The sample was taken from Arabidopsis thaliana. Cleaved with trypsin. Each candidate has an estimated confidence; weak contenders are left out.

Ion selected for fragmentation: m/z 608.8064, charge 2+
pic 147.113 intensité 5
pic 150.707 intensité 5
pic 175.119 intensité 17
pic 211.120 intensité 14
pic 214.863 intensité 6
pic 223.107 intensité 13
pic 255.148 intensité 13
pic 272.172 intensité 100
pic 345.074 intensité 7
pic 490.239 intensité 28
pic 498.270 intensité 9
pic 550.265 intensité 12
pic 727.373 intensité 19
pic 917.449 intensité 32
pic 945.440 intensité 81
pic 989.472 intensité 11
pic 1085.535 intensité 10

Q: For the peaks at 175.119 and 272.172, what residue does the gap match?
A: Observed 97.053, residue mass 97.053, matched to proline (P).

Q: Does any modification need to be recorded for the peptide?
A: None to report.

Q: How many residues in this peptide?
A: The peptide is 11 residues long.

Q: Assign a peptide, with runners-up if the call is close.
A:
* ARFDGTAPEPR 0.99

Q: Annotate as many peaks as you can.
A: {"y1": 175.119, "b2-17": 211.120, "y2-17": 255.148, "y2": 272.172, "b4": 490.239, "y4": 498.270, "y7": 727.373, "a9": 917.449, "b9": 945.440, "y9": 989.472}